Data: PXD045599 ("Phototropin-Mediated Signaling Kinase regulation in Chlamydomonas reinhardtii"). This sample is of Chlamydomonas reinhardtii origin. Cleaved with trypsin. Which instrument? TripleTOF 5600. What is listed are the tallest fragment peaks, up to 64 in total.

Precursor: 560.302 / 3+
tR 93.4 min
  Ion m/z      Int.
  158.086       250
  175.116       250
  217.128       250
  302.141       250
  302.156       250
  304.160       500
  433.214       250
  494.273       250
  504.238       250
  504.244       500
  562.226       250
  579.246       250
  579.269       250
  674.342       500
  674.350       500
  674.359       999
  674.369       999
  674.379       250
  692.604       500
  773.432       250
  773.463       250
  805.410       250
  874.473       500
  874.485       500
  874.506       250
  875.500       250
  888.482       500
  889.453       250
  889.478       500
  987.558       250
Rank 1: PFGYNLLTVLGAEER 0.99
Elemental formula: C77H119N19O23 | Theoretical neutral mass: 1677.8726 Da | Intensity explained: 40% | Cleavages seen: 8 of 14 | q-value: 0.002 | Source protein: Chlorophyll a-b binding protein, chloroplastic (lhcb5, Q9FEK6) | Precursor neutral mass: 1677.884 Da | Termini: one end was not made by the enzyme | Order taken from the database: P1-G3, Y4-N5, T8-V9, L10-G11, A12-E13
Ion assignments: y1 at 175.116, y2 at 304.160, y4 at 504.244, y6 at 674.350, y8 at 874.473, y9 at 987.558, y9²⁺ at 494.273, b3 at 302.156, b5 at 579.246, b7 at 805.410, b5-NH3 at 562.226, b6-H2O at 674.342, b8-NH3 at 889.453